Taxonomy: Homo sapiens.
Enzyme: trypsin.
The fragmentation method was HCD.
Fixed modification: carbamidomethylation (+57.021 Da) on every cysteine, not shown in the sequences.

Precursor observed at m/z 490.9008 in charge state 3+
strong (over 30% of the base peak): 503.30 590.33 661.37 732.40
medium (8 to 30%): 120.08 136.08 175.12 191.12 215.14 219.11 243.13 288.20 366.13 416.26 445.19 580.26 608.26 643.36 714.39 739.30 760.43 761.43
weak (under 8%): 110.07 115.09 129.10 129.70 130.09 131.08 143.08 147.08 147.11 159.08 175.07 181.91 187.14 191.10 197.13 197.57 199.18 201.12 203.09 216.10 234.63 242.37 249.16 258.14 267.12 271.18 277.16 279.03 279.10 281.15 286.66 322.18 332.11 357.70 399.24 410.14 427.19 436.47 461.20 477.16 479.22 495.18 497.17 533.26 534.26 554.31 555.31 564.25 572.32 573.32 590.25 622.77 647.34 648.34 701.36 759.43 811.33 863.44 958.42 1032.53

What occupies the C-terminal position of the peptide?
R = arginine.

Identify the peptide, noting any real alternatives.
LESDYMAASSQLR
Conf.: confident

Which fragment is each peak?
115.09 internal-AA-CO, 131.08 internal-AS-CO, 136.08 imm(Y), 143.08 internal-AA, 147.08 internal-SS-CO, 159.08 internal-AS, 175.07 internal-SS, 175.12 y1, 203.09 internal-MA, 215.14 a2, 216.10 internal-SQ, 243.13 b2, 271.18 y2-NH3, 279.10 internal-DY, 286.66 y5-H2O(2+), 288.20 y2, 322.18 y6-H2O(2+), 332.11 internal-ESD, 357.70 y7-H2O(2+), 366.13 internal-SDY, 399.24 y3-NH3, 410.14 internal-DYM, 416.26 y3, 427.19 b4-H2O, 445.19 b4, 495.18 internal-ESDY, 497.17 internal-SDYM, 503.30 y4, 572.32 y5-H2O, 580.26 a5, 590.25 b5-H2O, 590.33 y5, 608.26 b5, 643.36 y6-H2O, 661.37 y6, 714.39 y7-H2O, 732.40 y7, 739.30 b6, 863.44 y8

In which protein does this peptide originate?
Structural maintenance of chromosomes protein 5 (SMC5, Q8IY18), residues 784 to 796.

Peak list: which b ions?
b2, b4, b5 and b6.